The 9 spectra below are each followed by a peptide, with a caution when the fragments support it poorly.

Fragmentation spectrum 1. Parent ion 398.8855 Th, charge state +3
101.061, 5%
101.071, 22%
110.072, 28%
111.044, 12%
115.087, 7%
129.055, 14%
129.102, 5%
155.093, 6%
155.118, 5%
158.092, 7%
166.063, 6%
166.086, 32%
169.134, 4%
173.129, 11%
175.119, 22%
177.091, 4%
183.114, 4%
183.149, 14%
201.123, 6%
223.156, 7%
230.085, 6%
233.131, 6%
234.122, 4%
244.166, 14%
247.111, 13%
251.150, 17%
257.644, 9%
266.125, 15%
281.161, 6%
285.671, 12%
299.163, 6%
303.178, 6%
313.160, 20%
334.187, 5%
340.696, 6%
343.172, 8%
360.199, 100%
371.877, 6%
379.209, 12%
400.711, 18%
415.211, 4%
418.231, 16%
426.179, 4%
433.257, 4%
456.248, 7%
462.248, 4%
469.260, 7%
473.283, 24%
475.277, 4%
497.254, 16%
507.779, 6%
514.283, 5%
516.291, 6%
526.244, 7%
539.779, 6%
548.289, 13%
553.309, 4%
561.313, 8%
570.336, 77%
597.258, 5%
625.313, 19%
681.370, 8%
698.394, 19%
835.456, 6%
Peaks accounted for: 101.071 (imm Q) | 110.072 (imm H) | 158.092 (y1-17) | 175.119 (y1) | 183.114 (b2-64) | 223.156 (IH-28 internal) | 247.111 (b2) | 251.150 (IH internal) | 266.125 (HQ internal) | 285.671 (y6^2+) | 303.178 (y3) | 313.160 (b5^2+) | 343.172 (y4-17) | 360.199 (b3) | 379.209 (IHQ internal) | 418.231 (b7^2+) | 433.257 (b4-64) | 469.260 (a4) | 473.283 (y5) | 497.254 (b4) | 516.291 (y10-64^2+) | 526.244 (M[+15.9949]IHQ internal) | 539.779 (y10-17^2+) | 548.289 (y10^2+) | 553.309 (y6-17) | 561.313 (b5-64) | 570.336 (y6) | 625.313 (b5) | 681.370 (y7-17) | 698.394 (y7) | 835.456 (b7)
Assignment: VM[+15.9949]IHQPLGGAR 0.99
Source protein: ATP-dependent Clp protease proteolytic subunit (clpP, Q2SWQ6)
Taxon: Burkholderia thailandensis
Neutral mass: 1193.635 Da

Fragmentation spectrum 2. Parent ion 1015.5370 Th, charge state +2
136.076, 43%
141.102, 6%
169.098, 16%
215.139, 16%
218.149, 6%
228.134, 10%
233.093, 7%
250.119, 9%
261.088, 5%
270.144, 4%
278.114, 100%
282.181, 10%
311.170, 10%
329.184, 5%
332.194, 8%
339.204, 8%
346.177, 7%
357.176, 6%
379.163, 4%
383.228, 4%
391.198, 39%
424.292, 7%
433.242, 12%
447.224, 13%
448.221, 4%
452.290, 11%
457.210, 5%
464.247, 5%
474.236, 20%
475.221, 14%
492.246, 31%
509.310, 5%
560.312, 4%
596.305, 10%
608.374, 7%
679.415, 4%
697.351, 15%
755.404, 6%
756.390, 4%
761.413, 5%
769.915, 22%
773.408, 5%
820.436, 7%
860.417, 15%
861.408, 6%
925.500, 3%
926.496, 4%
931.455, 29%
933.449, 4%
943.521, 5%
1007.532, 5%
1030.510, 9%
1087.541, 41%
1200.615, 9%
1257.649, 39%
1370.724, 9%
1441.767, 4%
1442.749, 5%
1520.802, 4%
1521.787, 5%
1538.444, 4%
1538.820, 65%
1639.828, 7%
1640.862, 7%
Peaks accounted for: 136.076 (imm Y) | 141.102 (PA-28 internal) | 169.098 (PA internal) | 215.139 (LT internal) | 218.149 (y2) | 228.134 (NL internal) | 250.119 (a2) | 261.088 (b2-17) | 270.144 (TPA internal) | 278.114 (b2) | 282.181 (PAL internal) | 311.170 (NLT-18 internal) | 329.184 (NLT internal) | 332.194 (y3) | 339.204 (PALG internal) | 379.163 (YTN internal) | 383.228 (LTPA internal) | 391.198 (b3) | 433.242 (y4) | 452.290 (PALGL internal) | 464.247 (a4) | 474.236 (b4-18) | 475.221 (b4-17) | 492.246 (b4) | 509.310 (PALGLG internal) | 596.305 (y5) | 697.351 (y6) | 755.404 (b7-18) | 756.390 (b7-17) | 761.413 (y15-17^2+) | 769.915 (y15^2+) | 773.408 (b7) | 820.436 (y16^2+) | 860.417 (y7) | 925.500 (b9-18) | 926.496 (b9-17) | 931.455 (y8) | 943.521 (b9) | 1030.510 (y9) | 1087.541 (y10) | 1200.615 (y11) | 1257.649 (y12) | 1370.724 (y13) | 1441.767 (y14) | 1520.802 (y15-18) | 1521.787 (y15-17) | 1538.820 (y15)
Assignment: YNLTPALGLGVAYTYTNAK 0.99
Source protein: Gram-negative porin family protein (C7S16_4440, A0AAW9CL64)
Taxon: Burkholderia thailandensis
Neutral mass: 2029.059 Da

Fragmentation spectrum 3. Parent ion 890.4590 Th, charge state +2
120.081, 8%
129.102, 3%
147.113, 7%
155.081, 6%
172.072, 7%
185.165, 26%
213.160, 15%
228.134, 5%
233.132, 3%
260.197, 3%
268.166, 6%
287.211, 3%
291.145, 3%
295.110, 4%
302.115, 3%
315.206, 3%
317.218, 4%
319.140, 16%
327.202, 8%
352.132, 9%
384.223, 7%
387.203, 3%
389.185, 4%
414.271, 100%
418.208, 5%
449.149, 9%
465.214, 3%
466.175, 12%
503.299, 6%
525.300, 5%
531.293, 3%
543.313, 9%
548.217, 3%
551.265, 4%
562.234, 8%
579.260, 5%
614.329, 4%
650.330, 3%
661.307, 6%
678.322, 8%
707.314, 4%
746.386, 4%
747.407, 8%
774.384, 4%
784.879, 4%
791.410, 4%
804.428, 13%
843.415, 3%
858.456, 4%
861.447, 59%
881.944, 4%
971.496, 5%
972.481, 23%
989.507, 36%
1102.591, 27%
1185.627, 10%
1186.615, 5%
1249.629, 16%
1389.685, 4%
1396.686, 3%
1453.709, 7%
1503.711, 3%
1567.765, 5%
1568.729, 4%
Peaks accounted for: 120.081 (imm F) | 129.102 (y1-18) | 147.113 (y1) | 155.081 (PG internal) | 172.072 (NG internal) | 185.165 (a2) | 213.160 (b2) | 228.134 (IN internal) | 260.197 (y2) | 268.166 (PGL internal) | 295.110 (FM[+15.9949] internal) | 317.218 (y3) | 319.140 (NGF internal) | 327.202 (b3) | 352.132 (GFM[+15.9949] internal) | 384.223 (b4) | 389.185 (M[+15.9949]IQ internal) | 414.271 (y4) | 465.214 (GFM[+15.9949]I internal) | 466.175 (NGFM[+15.9949] internal) | 503.299 (a5) | 525.300 (y5-18) | 531.293 (b5) | 543.313 (y5) | 614.329 (b6-64) | 650.330 (a6) | 661.307 (b6-17) | 678.322 (b6) | 747.407 (y7) | 774.384 (b7-17) | 791.410 (b7) | 804.428 (y8) | 858.456 (precursor-64^2+) | 861.447 (y9) | 881.944 (precursor-17^2+) | 971.496 (y10-18) | 972.481 (y10-17) | 989.507 (y10) | 1102.591 (y11) | 1185.627 (y12-64) | 1249.629 (y12) | 1396.686 (y13) | 1453.709 (y14) | 1503.711 (b15-17) | 1567.765 (y15)
Assignment: VINGFM[+15.9949]IQGGGFEPGLK 0.99
Source protein: Peptidyl-prolyl cis-trans isomerase (C7S16_1276, A0AAW9CYJ9)
Taxon: Burkholderia thailandensis
Neutral mass: 1778.903 Da

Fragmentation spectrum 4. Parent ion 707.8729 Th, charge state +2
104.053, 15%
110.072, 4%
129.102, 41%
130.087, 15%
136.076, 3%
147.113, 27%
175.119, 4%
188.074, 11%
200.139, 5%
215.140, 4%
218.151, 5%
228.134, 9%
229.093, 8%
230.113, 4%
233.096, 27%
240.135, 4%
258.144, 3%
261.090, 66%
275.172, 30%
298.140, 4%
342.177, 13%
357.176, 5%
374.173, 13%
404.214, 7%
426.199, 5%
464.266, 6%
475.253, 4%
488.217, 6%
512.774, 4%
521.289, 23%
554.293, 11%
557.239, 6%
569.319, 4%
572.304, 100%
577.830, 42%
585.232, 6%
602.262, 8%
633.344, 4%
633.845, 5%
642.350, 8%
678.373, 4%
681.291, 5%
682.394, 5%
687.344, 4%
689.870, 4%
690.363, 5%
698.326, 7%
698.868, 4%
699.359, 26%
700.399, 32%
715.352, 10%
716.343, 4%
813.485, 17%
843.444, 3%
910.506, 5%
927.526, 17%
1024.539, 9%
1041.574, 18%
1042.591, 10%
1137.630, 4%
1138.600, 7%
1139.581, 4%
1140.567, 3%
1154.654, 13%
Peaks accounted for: 104.053 (imm M) | 129.102 (y1-18) | 130.087 (y1-17) | 147.113 (y1) | 200.139 (y2-18) | 218.151 (y2) | 228.134 (LN internal) | 229.093 (NN internal) | 233.096 (a2) | 258.144 (y3-17) | 261.090 (b2) | 275.172 (y3) | 298.140 (PAE internal) | 342.177 (LNN internal) | 357.176 (ELN internal) | 374.173 (b3) | 404.214 (y4) | 426.199 (PAEGA internal) | 464.266 (y9^2+) | 475.253 (y5) | 488.217 (b4) | 512.774 (y10-17^2+) | 521.289 (y10^2+) | 554.293 (y6-18) | 569.319 (y11-17^2+) | 572.304 (y6) | 577.830 (y11^2+) | 585.232 (b5-17) | 602.262 (b5) | 633.344 (y12-18^2+) | 633.845 (y12-17^2+) | 642.350 (y12^2+) | 682.394 (y7-18) | 698.326 (b6-17) | 698.868 (precursor-18^2+) | 699.359 (precursor-17^2+) | 700.399 (y7) | 715.352 (b6) | 813.485 (y8) | 843.444 (b7) | 910.506 (y9-17) | 927.526 (y9) | 1024.539 (y10-17) | 1041.574 (y10) | 1137.630 (y11-17) | 1140.567 (b10) | 1154.654 (y11)
Assignment: MELNNLKPAEGAK 0.99
Source protein: Large ribosomal subunit protein uL15 (rplO, Q2SU46)
Taxon: Burkholderia thailandensis
Neutral mass: 1413.731 Da

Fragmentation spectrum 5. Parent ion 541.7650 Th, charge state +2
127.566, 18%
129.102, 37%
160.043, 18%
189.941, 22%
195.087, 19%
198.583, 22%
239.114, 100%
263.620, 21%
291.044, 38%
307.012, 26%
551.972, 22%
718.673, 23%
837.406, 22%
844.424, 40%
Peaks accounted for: 129.102 (y1-18) | 239.114 (b2) | 844.424 (y8)
Assignment: THQTGPEGQK 0.60 / other 0.40
Neutral mass: 1081.515 Da

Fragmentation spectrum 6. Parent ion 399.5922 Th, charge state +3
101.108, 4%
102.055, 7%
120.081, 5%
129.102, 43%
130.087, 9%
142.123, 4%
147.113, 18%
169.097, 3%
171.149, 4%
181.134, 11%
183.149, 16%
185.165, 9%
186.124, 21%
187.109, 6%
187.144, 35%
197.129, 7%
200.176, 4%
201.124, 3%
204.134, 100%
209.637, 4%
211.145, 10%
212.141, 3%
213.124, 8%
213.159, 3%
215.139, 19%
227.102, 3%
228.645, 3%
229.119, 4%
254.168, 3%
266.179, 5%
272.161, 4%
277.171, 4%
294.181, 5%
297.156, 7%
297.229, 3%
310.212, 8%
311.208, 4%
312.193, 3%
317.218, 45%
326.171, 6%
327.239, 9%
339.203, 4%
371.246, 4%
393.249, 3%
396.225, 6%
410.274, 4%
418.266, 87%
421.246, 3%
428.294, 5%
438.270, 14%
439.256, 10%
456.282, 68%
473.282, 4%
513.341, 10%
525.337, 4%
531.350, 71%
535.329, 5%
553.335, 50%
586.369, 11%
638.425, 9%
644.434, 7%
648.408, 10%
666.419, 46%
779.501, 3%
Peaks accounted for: 101.108 (a1) | 102.055 (imm E) | 129.102 (y1-18) | 130.087 (y1-17) | 147.113 (y1) | 186.124 (y2-18) | 187.109 (y2-17) | 187.144 (IT-28 internal) | 197.129 (IT-18 internal) | 200.176 (a2) | 201.124 (y4-17^2+) | 204.134 (y2) | 209.637 (y4^2+) | 211.145 (b2-17) | 215.139 (IT internal) | 227.102 (EP internal) | 228.645 (b4^2+) | 229.119 (VE internal) | 266.179 (y5^2+) | 272.161 (TLG internal) | 277.171 (b5^2+) | 310.212 (b3-17) | 317.218 (y3) | 326.171 (VEP internal) | 327.239 (b3) | 371.246 (y7^2+) | 418.266 (y4) | 438.270 (b4-18) | 439.256 (b4-17) | 456.282 (b4) | 513.341 (y5-18) | 525.337 (a5) | 531.350 (y5) | 535.329 (b5-18) | 553.335 (b5) | 638.425 (a6) | 644.434 (y6) | 648.408 (b6-18) | 666.419 (b6) | 779.501 (b7)
Assignment: KVVEPLITLGK 0.99
Source protein: Large ribosomal subunit protein bL17 (rplQ, Q2SU54)
Taxon: Burkholderia thailandensis
Neutral mass: 1195.755 Da

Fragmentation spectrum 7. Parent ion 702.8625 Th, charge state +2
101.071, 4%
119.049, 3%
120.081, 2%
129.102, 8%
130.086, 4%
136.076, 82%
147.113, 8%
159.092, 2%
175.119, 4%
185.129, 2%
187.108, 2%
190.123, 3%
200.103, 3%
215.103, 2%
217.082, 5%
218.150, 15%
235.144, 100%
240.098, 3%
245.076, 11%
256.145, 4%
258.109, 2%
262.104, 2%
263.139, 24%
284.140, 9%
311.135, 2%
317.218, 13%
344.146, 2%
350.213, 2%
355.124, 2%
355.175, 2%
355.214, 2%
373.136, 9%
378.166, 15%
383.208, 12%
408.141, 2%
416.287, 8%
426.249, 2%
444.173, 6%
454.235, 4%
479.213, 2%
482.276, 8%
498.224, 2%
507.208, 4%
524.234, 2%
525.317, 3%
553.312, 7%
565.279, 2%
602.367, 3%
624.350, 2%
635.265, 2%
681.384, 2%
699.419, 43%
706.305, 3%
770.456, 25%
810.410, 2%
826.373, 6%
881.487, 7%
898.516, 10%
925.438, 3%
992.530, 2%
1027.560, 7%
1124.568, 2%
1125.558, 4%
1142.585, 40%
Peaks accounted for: none
Assignment: no confident match
Neutral mass: 1403.710 Da

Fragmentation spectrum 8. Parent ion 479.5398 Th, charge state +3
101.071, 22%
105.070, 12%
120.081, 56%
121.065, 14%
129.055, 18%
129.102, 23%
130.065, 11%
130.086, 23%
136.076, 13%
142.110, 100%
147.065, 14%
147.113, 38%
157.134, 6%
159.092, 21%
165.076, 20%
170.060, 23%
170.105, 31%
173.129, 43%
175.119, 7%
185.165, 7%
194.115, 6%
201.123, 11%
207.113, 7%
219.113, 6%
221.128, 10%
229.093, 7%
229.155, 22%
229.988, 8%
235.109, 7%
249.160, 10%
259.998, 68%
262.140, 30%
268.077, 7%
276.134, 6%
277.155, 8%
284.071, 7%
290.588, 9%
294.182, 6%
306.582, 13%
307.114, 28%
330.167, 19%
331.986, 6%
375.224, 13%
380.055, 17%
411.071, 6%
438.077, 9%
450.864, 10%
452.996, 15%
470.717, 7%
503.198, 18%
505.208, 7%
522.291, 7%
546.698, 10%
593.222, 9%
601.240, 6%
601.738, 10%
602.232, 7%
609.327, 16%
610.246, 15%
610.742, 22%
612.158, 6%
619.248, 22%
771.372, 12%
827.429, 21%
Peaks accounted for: none
Assignment: not identified
Neutral mass: 1435.598 Da

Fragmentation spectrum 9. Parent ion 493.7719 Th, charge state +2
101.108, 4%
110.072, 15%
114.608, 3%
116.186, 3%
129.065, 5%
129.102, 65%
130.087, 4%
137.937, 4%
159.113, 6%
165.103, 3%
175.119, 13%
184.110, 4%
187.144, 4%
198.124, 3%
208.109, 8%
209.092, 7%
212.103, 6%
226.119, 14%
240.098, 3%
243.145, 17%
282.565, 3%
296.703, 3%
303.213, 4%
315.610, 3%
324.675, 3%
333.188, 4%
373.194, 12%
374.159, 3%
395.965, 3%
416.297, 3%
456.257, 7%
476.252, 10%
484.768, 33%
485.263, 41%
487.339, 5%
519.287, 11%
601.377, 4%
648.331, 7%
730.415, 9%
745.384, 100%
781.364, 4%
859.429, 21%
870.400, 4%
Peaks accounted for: 101.108 (imm K) | 175.119 (y1) | 240.098 (b2-17) | 303.213 (y2) | 416.297 (y3) | 484.768 (precursor-18^2+) | 485.263 (precursor-17^2+) | 487.339 (y4) | 601.377 (y5) | 730.415 (y6)
Assignment: QQENALKR 0.95
Source protein: Lipoprotein (C7S16_0903, A0AAW9CVM1)
Taxon: Burkholderia thailandensis
Neutral mass: 985.529 Da

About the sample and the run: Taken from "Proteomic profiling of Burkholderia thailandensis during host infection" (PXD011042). Species listed for the study: Homo sapiens and Burkholderia thailandensis. The study applies BONCAT labelling (azidonorleucine incorporated through an engineered methionyl-tRNA synthetase, then biotin click chemistry and streptavidin enrichment) to Burkholderia thailandensis. It profiles the bacterial proteome during infection of A549 human lung epithelial cells and compares it with bacterial monoculture in LB. Input lysates and enriched eluates were analysed, with three biological replicates per condition for the quantitative comparison. Proteins were subjected to digestion with trypsin. The spectra were recorded on Q Exactive.